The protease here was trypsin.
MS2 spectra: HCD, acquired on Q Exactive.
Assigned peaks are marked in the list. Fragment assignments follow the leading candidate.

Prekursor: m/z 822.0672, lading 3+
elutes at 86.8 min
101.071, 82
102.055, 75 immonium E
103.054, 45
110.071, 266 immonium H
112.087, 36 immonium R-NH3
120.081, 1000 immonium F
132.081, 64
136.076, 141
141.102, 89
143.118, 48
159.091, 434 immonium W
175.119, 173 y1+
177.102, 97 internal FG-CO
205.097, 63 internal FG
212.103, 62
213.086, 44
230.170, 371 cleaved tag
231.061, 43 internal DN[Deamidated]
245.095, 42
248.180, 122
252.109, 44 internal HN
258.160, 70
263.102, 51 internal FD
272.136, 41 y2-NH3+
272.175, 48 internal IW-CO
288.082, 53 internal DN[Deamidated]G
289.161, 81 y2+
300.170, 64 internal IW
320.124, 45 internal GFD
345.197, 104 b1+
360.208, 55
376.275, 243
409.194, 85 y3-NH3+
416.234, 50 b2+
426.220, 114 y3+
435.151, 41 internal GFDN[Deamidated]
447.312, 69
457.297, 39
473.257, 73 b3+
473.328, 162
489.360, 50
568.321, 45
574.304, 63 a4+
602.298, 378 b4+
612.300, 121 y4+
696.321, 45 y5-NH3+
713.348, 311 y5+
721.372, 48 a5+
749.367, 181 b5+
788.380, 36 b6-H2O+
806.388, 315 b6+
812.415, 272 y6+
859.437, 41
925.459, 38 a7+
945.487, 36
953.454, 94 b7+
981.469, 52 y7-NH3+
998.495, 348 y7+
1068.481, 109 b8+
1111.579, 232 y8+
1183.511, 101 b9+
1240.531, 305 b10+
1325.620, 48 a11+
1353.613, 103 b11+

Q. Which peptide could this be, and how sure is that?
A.
- [TMT6plex]-DAGEFGFDN[Deamidated]GIIWVTWHNR | confident, 99%